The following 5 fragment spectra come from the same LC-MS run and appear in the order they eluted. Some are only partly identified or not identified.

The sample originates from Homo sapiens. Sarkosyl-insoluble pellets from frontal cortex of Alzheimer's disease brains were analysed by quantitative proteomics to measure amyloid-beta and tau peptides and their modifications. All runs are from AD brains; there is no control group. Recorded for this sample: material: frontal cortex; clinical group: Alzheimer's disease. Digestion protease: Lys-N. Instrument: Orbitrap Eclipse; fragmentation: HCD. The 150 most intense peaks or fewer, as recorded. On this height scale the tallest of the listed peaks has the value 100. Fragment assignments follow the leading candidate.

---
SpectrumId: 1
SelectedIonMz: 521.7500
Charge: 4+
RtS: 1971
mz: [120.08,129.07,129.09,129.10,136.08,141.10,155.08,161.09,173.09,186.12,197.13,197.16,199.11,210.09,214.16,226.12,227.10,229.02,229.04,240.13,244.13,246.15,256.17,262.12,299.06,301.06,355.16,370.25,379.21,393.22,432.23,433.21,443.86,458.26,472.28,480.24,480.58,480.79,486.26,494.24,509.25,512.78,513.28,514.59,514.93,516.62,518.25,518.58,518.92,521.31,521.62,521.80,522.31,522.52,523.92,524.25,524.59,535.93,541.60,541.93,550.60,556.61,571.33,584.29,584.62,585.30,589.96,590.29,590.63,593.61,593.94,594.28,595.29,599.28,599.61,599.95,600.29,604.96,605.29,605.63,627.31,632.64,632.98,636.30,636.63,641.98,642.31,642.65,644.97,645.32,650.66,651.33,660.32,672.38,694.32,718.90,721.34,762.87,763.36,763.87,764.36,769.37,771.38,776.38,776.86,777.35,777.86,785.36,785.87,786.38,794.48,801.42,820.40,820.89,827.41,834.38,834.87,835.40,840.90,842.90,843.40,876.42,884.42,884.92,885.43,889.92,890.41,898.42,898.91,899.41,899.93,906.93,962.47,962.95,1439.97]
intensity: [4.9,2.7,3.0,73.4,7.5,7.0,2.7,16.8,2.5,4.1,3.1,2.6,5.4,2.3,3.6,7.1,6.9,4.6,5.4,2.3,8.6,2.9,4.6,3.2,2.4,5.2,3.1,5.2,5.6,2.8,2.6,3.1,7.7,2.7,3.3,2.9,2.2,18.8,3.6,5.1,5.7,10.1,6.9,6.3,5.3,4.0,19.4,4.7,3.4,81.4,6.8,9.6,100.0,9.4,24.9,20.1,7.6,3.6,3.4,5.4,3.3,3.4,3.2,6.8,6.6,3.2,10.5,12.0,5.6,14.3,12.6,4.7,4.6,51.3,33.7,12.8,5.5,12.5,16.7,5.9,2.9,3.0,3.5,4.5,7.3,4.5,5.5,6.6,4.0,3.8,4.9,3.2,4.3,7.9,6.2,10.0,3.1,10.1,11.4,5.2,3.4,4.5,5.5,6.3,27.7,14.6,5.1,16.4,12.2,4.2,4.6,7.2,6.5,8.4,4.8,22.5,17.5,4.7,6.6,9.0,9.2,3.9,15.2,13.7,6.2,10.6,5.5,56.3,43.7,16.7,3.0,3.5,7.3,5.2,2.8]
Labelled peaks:
161.09 → y2
244.13 → b2
785.36 → b13^2+
523.92 → b13^3+
898.42 → b15^2+
599.28 → b15^3+
962.47 → b16^2+
641.98 → b16^3+
226.12 → b2-18
227.10 → b2-17
776.38 → b13-18^2+
776.86 → b13-17^2+
889.92 → b15-17^2+
433.21 → FSTP internal
120.08 → imm(F)
524.25 → b13^3+ M+1
524.59 → b13^3+ M+2
599.61 → b15^3+ M+1
599.95 → b15^3+ M+2
642.31 → b16^3+ M+1
642.65 → b16^3+ M+2
890.41 → b15-17^2+ M+1
898.91 → b15^2+ M+1
899.41 → b15^2+ M+2
Call: KDFSESRNNRFSTPEQAA, probability 60%

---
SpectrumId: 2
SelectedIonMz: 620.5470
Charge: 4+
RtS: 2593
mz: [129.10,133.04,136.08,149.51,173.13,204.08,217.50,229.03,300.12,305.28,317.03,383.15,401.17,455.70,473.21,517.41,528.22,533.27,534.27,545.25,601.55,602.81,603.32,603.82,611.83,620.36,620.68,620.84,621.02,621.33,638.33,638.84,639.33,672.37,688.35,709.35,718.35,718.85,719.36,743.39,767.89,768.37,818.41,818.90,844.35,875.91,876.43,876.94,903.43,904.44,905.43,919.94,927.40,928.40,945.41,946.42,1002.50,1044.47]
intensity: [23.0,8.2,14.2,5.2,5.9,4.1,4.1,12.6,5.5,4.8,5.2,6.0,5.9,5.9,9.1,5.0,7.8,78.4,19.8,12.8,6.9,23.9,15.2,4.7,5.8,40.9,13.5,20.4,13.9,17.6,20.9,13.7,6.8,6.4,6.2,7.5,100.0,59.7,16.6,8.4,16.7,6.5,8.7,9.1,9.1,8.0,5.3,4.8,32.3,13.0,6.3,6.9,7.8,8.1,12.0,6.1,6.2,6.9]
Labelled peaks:
533.27 → y5
602.81 → y11^2+
638.33 → y12^2+
718.35 → y13^2+
767.89 → y14^2+
818.41 → y15^2+
875.91 → y16^2+
545.25 → b4
844.35 → b7
945.41 → b8
473.21 → b8^2+
1044.47 → b9
709.35 → y13-18^2+
528.22 → b4-17
927.40 → b8-18
300.12 → PSD internal
401.17 → PSDT internal
133.04 → imm(C(cam))
534.27 → y5 M+1
603.32 → y11^2+ M+1
603.82 → y11^2+ M+2
638.84 → y12^2+ M+1
718.85 → y13^2+ M+1
719.36 → y13^2+ M+2
928.40 → b8-18 M+1
946.42 → b8 M+1
Call: KQC[Carbamidomethyl]QPSDTVC[Carbamidomethyl]ASVRITDPSSSR, probability 90%
Modified residues: carbamidomethylation on C3 and carbamidomethylation on C10
Monoisotopic mass: 2478.1591 Da
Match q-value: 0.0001
Order not shown by the fragments: K1-Q4, P5-S6, S12-D17, P18-R22

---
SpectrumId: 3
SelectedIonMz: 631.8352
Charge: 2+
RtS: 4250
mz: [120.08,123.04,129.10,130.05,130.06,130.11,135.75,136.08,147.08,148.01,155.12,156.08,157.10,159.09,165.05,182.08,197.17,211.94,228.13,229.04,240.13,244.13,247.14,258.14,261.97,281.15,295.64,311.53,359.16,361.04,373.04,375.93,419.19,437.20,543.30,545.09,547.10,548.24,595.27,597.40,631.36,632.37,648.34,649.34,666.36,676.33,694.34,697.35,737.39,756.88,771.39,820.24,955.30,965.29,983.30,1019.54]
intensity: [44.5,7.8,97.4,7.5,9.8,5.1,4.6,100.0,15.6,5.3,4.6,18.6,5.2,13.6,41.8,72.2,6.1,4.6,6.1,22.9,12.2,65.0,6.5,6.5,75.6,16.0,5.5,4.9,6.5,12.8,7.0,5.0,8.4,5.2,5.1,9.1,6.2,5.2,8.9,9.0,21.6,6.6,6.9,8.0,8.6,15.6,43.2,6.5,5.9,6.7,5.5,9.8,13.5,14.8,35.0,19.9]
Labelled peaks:
147.08 → y1
244.13 → y2
359.16 → y3
597.40 → b5
1019.54 → b9
130.05 → y1-17
240.13 → LGS-18 internal
258.14 → LGS internal
136.08 → imm(Y)
Call: KIELLGSYDPQ, probability 90%
Modified residues: none
Monoisotopic mass: 1261.6554 Da
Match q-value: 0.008
Order not shown by the fragments: K1-L5, G6-Y8

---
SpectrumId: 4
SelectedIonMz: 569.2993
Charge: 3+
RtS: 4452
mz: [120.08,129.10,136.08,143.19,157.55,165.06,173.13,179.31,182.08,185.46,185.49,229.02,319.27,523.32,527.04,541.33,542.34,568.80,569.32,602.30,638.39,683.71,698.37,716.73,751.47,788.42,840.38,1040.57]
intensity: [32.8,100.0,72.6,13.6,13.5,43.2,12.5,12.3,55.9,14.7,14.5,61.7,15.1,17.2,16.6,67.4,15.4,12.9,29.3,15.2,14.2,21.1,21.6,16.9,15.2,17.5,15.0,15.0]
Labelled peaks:
182.08 → y1
840.38 → y7
541.33 → b5
638.39 → b6
751.47 → b7
523.32 → b5-18
136.08 → imm(Y)
542.34 → b5 M+1
Call: KILADPLDQMKAEAY, probability 90%
Modified residues: none
Monoisotopic mass: 1704.8757 Da
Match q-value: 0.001
Order not shown by the fragments: K1-D5, Q9-A14

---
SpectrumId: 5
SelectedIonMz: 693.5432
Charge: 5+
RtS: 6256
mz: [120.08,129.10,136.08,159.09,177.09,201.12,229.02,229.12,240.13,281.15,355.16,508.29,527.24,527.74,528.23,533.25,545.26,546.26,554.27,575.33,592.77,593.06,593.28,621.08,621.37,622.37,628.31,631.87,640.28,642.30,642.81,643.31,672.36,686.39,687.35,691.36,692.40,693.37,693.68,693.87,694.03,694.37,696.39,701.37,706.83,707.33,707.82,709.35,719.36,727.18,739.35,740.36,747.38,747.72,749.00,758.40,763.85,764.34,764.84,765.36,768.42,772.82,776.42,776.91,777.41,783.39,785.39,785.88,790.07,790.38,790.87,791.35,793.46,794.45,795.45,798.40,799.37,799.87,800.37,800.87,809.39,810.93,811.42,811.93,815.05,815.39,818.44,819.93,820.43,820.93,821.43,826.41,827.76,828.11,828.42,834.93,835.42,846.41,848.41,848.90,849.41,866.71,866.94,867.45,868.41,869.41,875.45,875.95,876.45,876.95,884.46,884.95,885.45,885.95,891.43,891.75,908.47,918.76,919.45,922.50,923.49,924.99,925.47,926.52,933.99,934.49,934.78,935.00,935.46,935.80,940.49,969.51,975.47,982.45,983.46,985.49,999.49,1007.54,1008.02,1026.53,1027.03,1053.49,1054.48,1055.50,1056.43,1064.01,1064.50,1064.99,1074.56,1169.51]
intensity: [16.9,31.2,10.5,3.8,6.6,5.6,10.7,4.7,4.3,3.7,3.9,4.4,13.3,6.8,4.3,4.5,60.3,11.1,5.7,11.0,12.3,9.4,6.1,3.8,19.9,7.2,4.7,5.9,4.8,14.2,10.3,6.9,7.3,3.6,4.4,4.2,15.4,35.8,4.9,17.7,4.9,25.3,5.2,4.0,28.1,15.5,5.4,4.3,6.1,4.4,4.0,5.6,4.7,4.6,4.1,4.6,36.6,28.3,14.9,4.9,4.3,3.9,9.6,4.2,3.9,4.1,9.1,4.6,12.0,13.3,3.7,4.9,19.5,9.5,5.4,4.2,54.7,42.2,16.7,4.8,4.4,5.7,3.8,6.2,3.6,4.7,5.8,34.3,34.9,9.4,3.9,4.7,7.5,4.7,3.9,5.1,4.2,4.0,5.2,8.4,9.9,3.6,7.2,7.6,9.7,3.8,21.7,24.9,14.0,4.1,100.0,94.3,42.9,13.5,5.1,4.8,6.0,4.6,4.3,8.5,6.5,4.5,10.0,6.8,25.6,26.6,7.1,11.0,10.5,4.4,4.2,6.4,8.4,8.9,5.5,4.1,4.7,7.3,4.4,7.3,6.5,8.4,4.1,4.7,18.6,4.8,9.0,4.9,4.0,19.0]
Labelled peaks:
281.15 → y2
508.29 → y4
621.37 → y5
793.46 → y7
922.50 → y8
776.42 → y13^2+
819.93 → y14^2+
884.46 → y15^2+
933.99 → y16^2+
969.51 → y17^2+
1026.53 → y18^2+
545.26 → b5
642.30 → b6
798.40 → b7
1055.50 → b9
592.77 → b10^2+
706.83 → b12^2+
763.85 → b13^2+
799.37 → b14^2+
533.25 → b14^3+
848.90 → b15^2+
815.05 → b21^3+
810.93 → y14-18^2+
811.42 → y14-17^2+
875.45 → y15-18^2+
924.99 → y16-18^2+
925.47 → y16-17^2+
240.13 → b2-18
527.24 → b5-18
528.23 → b5-17
201.12 → EV-28 internal
229.12 → EV internal
739.35 → PRPC[Carbamidomethyl]EV internal
136.08 → imm(Y)
159.09 → imm(W)
546.26 → b5 M+1
593.28 → b10^2+ M+1
622.37 → y5 M+1
643.31 → b6 M+1
707.33 → b12^2+ M+1
776.91 → y13^2+ M+1
777.41 → y13^2+ M+2
799.87 → b14^2+ M+1
800.37 → b14^2+ M+2
800.87 → b14^2+ M+3
815.39 → b21^3+ M+1
820.43 → y14^2+ M+1
820.93 → y14^2+ M+2
821.43 → y14^2+ M+3
849.41 → b15^2+ M+1
875.95 → y15-18^2+ M+1
876.45 → y15-18^2+ M+2
876.95 → y15-18^2+ M+3
884.95 → y15^2+ M+1
885.45 → y15^2+ M+2
885.95 → y15^2+ M+3
934.49 → y16^2+ M+1
935.00 → y16^2+ M+2
1027.03 → y18^2+ M+1
Call: KEATDPRPC[Carbamidomethyl]EVENAVESWRTSVETALRAYV, probability 99%
Modified residues: carbamidomethylation on C9
Monoisotopic mass: 3462.6838 Da
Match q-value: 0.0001
Order not shown by the fragments: K1-D5, P8-C9, V11-E12, W18-S21, T24-A25, R27-A28, Y29-V30